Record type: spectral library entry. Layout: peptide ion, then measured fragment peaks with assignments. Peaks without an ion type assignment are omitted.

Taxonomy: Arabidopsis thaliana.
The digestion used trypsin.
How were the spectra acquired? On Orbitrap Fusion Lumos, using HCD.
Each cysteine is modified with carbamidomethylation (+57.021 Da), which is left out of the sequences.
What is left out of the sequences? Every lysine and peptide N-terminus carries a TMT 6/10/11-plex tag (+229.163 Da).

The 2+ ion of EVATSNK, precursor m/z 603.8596
230.170	100	cleaved tag
331.218	14	a1
359.213	39	b1
376.276	40	y1
458.282	23	b2
529.318	17	b3
577.351	11	y3
594.854	13	precursor-H2O^2
630.366	7	b4
678.399	16	y4
749.433	15	y5
831.437	7	b6
848.504	10	y6
Certainty: very strong

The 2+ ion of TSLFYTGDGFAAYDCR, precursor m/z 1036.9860
120.081	5	immonium F
133.043	2	immonium C(cam)
136.076	4	immonium Y
158.092	3	y1-NH3
175.119	9	y1
230.170	23	cleaved tag
276.065	2	int. DC
303.223	8	a1
318.123	12	y2-NH3
331.218	15	b1
335.150	100	y2
390.256	6	a2
400.240	4	b2-H2O
418.250	28	b2
433.150	5	y3-NH3
450.176	3	y3
503.340	14	a3
513.324	5	b3-H2O
531.335	29	b3
596.214	4	y4-NH3
613.244	2	y4
650.408	8	a4
678.402	30	b4
684.278	4	y5
755.314	4	y6
813.471	5	a5
841.466	18	b5
942.382	2	y8-NH3
942.513	8	b6
959.403	56	y8
999.535	3	b7
1027.979	2	precursor-H2O^2
1028.479	6	precursor-NH3^2
1074.428	2	y9
1114.561	21	b8
1131.452	7	y10
1171.582	9	b9
1232.499	10	y11
1290.655	3	a10
1318.652	5	b10
1389.686	4	b11
1390.689	5	b11 isotope
1395.560	11	y12
1460.721	3	b12
1542.627	8	y13
1543.630	9	y13 isotope
1655.708	3	y14
1656.714	3	y14 isotope
1738.812	4	b14
1739.816	5	b14 isotope
1742.745	4	y15
1743.745	5	y15 isotope
Certainty: very strong